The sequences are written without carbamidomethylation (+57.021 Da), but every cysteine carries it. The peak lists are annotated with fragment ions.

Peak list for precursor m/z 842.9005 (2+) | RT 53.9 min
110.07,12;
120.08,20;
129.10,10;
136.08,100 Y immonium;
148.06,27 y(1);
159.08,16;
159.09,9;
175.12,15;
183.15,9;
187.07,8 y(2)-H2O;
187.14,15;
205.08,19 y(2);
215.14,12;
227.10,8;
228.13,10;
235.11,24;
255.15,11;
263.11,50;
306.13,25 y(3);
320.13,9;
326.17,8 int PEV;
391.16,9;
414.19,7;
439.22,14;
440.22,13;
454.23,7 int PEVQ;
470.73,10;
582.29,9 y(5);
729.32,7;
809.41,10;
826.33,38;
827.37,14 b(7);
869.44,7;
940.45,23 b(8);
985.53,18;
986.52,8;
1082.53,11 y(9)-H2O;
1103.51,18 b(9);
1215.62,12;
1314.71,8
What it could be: {"MPEVQQNIYYITGE": "90%"}
Modifications: none
Elemental formula: C75H113N17O25S
Precursor mass error: +3.0 ppm
Intensity explained: 41%
Bonds covered: 6 of 13
Cleavage: one end was not made by the enzyme

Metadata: The proteins had been digested by trypsin. Spectra were acquired by HCD fragmentation; the instrument was Q Exactive.